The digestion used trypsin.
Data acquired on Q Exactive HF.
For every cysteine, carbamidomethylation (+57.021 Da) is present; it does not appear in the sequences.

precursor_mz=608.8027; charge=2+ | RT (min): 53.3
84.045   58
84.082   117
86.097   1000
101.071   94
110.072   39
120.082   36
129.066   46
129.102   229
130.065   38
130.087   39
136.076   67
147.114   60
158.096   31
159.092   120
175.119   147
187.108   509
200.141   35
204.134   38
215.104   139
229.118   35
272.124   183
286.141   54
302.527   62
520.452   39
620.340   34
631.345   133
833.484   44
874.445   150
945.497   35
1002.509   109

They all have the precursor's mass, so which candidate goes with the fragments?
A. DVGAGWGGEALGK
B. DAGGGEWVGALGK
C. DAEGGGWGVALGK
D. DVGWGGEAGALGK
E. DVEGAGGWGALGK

A, which is DVGAGWGGEALGK. b and y ion matches: 8 for A, 2 for B, 2 for C, 6 for D and 5 for E.

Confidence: very high
Fragment matches:
84.045  imm(E-H2O)
84.082  imm(K-NH3)
86.097  imm(L/I)
101.071  int GA-CO
129.066  int GA
129.102  y1-H2O
130.087  y1-NH3
147.114  y1
159.092  imm(W)
187.108  a2
204.134  y2
215.104  b2
272.124  b3
631.345  y7
874.445  y9
945.497  y10
1002.509  y11